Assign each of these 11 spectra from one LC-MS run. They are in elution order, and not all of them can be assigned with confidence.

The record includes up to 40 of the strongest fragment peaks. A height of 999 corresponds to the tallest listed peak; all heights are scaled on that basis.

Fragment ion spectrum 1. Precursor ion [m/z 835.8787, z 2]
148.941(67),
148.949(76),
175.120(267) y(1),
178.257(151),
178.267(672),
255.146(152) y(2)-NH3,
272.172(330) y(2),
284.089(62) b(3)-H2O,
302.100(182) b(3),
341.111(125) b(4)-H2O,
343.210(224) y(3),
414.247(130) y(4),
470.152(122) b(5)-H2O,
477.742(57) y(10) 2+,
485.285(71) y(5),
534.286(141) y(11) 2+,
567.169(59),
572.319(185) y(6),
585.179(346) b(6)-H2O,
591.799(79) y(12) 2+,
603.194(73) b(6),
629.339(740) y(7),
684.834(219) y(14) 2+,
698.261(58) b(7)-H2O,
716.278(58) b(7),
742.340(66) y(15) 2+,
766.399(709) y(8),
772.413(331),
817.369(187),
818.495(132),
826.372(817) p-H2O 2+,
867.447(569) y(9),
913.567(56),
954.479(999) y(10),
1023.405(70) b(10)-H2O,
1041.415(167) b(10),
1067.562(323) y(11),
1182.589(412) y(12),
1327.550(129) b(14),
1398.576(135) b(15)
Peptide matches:
* EGDGEDLSTHGSAAAPR isolated at M+1 99%

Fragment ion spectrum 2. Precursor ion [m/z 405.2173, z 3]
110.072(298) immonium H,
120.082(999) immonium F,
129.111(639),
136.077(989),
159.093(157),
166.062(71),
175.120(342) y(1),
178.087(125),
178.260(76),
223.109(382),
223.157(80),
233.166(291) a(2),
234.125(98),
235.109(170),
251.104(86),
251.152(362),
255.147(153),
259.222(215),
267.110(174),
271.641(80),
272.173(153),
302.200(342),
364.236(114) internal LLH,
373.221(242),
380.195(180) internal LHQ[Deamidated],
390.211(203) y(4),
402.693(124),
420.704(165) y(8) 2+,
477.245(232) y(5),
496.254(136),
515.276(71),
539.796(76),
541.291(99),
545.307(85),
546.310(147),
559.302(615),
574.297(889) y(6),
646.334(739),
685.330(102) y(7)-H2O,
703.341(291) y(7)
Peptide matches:
* FLLHQ[Deamidated]PSGGTR 99%

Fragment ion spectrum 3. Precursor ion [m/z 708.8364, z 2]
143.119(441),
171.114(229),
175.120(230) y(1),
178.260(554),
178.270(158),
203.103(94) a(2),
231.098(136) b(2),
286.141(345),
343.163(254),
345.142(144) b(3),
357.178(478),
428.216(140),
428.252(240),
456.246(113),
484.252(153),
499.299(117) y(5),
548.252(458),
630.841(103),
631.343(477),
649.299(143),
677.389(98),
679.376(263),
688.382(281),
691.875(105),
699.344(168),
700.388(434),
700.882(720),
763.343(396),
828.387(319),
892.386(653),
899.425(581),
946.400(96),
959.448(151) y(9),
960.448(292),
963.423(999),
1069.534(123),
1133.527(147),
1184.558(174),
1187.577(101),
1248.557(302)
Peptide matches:
* TENITEN[Deamidated]DGPAVR 60%
* none of these 40%

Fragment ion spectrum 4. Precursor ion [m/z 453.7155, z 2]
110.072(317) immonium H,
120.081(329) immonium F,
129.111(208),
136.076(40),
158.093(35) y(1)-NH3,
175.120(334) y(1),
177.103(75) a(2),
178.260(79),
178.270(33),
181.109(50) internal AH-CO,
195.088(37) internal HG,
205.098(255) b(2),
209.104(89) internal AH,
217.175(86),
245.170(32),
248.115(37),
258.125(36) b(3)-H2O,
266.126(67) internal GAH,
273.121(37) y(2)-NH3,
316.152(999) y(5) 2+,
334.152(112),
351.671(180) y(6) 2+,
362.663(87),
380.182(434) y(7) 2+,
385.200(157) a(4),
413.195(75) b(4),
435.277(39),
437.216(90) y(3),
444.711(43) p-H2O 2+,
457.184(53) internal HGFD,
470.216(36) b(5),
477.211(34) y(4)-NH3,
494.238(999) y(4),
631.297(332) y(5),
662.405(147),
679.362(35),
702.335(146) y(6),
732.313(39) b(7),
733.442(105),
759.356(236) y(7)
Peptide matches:
* FGAHGFDR 99%

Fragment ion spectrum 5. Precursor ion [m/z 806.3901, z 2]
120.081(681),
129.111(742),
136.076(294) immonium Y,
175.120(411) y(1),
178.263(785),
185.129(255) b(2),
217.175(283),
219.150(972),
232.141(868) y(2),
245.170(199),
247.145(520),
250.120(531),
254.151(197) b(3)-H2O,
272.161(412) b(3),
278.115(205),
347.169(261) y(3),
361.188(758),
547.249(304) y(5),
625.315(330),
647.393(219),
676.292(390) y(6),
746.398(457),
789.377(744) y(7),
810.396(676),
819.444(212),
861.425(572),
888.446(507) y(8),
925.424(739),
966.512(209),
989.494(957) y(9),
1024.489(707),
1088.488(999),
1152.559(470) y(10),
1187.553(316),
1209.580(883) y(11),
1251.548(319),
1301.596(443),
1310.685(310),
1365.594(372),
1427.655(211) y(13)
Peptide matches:
* LASMGYTVLEAEN[Deamidated]GR 99%

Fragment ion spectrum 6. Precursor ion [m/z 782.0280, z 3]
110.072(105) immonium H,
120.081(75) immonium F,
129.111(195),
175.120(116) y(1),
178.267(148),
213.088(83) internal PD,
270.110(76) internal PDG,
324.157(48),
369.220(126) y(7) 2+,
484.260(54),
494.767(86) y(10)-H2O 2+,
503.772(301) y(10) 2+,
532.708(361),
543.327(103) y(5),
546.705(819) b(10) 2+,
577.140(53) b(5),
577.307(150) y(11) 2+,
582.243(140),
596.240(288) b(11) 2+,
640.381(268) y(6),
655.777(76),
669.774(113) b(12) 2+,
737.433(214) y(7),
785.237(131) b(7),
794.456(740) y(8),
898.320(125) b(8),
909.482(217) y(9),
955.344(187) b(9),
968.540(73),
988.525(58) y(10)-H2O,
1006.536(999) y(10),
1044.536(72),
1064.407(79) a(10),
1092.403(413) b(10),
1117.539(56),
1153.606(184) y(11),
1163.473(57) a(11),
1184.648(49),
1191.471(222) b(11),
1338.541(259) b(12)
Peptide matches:
* C[Pyro-carbamidomethyl]GTC[Carbamidomethyl]DAHLGHVFPDGPPPTGLR 70%
* none of these 30%

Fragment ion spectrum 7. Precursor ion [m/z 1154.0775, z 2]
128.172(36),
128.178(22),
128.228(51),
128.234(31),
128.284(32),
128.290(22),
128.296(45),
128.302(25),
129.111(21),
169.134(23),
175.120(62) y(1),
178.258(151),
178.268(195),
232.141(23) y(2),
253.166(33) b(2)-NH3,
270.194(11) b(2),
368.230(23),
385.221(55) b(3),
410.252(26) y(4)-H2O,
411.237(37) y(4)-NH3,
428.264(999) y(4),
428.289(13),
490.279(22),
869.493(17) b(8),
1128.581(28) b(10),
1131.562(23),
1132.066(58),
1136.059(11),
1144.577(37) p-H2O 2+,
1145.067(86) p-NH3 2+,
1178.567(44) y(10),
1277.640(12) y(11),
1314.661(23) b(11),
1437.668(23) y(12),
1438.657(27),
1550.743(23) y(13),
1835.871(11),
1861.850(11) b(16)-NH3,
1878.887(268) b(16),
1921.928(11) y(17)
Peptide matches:
* LRDGNTVLC[Carbamidomethyl]VWNTAYDPVGR isolated at M+1 99%

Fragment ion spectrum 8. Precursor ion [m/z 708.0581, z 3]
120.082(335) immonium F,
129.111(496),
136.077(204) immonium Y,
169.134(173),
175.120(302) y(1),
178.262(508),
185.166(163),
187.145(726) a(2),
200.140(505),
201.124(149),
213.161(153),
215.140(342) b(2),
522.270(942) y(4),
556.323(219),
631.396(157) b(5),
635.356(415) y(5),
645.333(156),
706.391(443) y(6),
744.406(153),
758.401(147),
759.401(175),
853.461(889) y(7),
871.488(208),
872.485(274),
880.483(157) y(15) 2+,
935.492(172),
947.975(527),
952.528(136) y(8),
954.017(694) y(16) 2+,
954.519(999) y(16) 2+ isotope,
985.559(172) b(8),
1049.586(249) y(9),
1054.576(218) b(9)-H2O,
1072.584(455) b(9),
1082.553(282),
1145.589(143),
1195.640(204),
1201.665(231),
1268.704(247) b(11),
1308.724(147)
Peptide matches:
* TLFLRPEQSPVFALPYSR isolated at M+1 99%

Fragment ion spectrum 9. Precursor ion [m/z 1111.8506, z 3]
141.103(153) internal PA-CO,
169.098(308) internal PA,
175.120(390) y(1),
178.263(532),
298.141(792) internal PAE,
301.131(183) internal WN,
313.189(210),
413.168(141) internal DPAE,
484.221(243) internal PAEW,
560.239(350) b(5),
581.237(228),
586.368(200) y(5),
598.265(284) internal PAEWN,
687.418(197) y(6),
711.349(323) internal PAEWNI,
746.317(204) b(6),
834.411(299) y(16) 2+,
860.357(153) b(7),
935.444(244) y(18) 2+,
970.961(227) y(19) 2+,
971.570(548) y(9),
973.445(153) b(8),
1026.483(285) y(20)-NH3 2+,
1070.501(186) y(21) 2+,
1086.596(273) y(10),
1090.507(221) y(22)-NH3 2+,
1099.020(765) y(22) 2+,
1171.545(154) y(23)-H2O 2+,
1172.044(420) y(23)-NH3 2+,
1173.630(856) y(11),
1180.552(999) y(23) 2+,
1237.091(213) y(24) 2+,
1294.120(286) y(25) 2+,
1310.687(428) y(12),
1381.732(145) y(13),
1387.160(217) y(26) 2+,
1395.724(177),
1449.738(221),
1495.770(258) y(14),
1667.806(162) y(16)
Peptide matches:
* FDPAEWNIYGAQASDGDNAHSDGNLTGQLLR isolated at M+1 99%

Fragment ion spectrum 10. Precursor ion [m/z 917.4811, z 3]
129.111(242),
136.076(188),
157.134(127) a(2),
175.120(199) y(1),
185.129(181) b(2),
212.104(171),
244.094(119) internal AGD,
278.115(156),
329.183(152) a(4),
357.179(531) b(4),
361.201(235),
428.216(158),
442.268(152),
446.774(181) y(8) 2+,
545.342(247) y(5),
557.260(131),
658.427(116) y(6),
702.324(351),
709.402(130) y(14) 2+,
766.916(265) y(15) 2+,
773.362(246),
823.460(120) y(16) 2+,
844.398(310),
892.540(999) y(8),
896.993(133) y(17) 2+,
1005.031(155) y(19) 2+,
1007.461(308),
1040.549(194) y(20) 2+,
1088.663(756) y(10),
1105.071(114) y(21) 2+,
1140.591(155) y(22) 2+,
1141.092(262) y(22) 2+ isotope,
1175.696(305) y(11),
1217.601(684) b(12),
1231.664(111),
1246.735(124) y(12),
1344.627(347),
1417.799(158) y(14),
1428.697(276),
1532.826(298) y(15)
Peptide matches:
* IAGDIAEASEFLN[Deamidated]GNASPVPHIASLVR isolated at M+1 90%

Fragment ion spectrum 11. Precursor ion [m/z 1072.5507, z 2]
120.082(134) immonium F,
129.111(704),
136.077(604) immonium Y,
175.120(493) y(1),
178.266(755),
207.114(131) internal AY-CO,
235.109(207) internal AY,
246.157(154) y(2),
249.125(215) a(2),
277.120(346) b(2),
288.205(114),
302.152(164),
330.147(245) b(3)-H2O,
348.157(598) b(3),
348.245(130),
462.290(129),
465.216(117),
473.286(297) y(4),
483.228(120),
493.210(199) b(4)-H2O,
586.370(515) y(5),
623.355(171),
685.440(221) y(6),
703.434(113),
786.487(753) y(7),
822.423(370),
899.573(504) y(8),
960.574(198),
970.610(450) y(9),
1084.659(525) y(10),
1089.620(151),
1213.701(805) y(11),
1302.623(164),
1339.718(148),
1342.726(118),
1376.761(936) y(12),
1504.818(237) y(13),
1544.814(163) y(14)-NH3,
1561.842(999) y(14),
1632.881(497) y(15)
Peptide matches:
* EFAYAGQYENAITVLNLAR isolated at M+1 99%

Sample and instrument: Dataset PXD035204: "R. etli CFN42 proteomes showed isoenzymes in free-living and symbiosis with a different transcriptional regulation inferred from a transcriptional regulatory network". Source organism: Rhizobium etli CFN 42. Protein cleavage by trypsin. Spectra were acquired by HCD fragmentation; the instrument was LTQ.